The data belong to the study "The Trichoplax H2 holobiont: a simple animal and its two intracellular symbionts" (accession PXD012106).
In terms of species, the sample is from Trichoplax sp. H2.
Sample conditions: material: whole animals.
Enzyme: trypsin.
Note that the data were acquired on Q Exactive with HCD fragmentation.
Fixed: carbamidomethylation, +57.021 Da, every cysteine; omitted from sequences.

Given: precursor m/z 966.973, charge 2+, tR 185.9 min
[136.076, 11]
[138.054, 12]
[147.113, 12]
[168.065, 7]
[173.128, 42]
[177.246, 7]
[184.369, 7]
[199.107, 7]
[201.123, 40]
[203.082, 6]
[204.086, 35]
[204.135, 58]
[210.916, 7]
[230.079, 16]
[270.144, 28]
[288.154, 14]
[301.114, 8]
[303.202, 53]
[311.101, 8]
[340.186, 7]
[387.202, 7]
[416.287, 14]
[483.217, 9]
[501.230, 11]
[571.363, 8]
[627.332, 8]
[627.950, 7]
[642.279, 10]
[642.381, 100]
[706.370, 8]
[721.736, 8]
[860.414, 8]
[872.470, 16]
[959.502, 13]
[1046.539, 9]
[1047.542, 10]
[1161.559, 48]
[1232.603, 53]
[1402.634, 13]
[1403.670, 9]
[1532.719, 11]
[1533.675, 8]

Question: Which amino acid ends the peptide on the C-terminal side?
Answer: Lysine (K)

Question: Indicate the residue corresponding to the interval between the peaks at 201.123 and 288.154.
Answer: Taking the difference yields 87.031, in agreement with serine (S), residue mass 87.032.

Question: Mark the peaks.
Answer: 147.113 y1+ +K | 204.135 y2+ +G | 303.202 y3+ +V | 416.287 y4+ +I | 642.381 y6+ +PE | 872.470 y8+ +TE | 959.502 y9+ +S | 1046.539 y10+ +S | 1161.559 y11+ +D | 1232.603 y12+ +A | 1532.719 y15+ +DNA | 201.123 b2+ +SL | 288.154 b3+ +S | 270.144 b3-H2O+ | 173.128 a2+ | 230.079 DN internal | 301.114 DNA internal | 340.186 PEI internal | 1047.542 y10+ 13C

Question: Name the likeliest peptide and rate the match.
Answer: SLSIDNAADSSTEPEIVGK
Match confidence: secure

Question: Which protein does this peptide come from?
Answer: General transcription factor IIF subunit 2 (TRIADDRAFT_59521, B3S5M8, Trichoplax adhaerens), residues 92 to 110.